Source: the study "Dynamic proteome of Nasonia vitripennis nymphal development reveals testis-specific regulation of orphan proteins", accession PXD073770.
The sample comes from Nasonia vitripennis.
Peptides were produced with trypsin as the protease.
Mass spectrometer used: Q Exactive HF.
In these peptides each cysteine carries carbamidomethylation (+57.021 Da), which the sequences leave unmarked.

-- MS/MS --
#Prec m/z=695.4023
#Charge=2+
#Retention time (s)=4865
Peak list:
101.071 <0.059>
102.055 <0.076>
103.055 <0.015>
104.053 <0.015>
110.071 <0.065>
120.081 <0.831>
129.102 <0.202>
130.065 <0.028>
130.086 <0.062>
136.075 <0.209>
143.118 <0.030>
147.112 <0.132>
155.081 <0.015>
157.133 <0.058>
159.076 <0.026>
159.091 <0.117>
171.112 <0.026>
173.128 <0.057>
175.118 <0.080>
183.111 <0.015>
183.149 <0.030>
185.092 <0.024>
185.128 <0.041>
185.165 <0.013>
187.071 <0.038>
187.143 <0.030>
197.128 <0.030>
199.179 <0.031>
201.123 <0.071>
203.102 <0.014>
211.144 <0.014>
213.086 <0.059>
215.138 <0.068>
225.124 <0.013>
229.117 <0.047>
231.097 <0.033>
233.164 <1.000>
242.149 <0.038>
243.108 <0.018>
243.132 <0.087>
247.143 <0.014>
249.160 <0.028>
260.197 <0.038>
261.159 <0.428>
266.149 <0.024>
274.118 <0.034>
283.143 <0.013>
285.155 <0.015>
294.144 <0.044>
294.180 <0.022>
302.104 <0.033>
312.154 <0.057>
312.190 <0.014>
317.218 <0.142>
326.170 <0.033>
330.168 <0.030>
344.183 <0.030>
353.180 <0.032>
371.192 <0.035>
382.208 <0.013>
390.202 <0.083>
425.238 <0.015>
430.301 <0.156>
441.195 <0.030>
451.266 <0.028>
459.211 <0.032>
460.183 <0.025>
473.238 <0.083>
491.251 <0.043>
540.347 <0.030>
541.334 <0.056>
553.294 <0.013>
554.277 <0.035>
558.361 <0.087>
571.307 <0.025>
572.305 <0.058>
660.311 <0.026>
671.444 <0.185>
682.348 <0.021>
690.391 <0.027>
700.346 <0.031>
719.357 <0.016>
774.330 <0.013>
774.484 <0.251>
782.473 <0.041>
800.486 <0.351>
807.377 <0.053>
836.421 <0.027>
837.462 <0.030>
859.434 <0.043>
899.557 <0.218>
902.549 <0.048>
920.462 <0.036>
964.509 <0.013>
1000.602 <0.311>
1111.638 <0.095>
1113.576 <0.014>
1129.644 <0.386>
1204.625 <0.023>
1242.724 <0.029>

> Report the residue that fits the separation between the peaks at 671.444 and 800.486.
Gap: 129.042 | Match: glutamate (E) | Residue mass: 129.043

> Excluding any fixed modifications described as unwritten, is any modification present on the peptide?
The answer is no.

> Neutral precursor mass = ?
Using (m/z − 1.00728) × 2, the mass is 1388.790 Da.

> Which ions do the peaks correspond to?
ion	m/z
y1 +K	147.112
y2 +L	260.197
y3 +G	317.218
y4 +I	430.301
y5 +Q	558.361
y6 +L	671.444
y7 +E	800.486
y8 +V	899.557
y9 +T	1000.602
y10 +E	1129.644
y11 +L	1242.724
b2 +FL	261.159
b3 +E	390.202
b4 +T	491.251
b6 +VE	719.357
y1-H2O	129.102
y1-NH3	130.086
y5-NH3	541.334
y7-H2O	782.473
y10-H2O	1111.638
b4-H2O	473.238
b5-H2O	572.305
b10-NH3	1113.576
a2	233.164
internal IG-CO	143.118
internal IG	171.112
internal TV-CO	173.128
internal TV-H2O	183.111
internal TV	201.123
internal ET-CO	203.102
internal ET-H2O	213.086
internal LE-CO	215.138
internal LE-H2O	225.124
internal VE	229.117
internal ET	231.097
internal LQ	242.149
internal LE	243.132
internal ETV-H2O	312.154
internal LET-H2O	326.170
internal ETV	330.168
internal LET	344.183
internal ELQ-H2O	353.180
internal ELQ	371.192
internal ETVE	459.211
immonium Q	101.071
immonium E	102.055
immonium F	120.081

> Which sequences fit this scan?
FLETVELQIGLK
Certainty: confident

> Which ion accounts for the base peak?
What appears at m/z 233.164 is a2, namely the first 2 residues (FL), charge 1+, minus CO.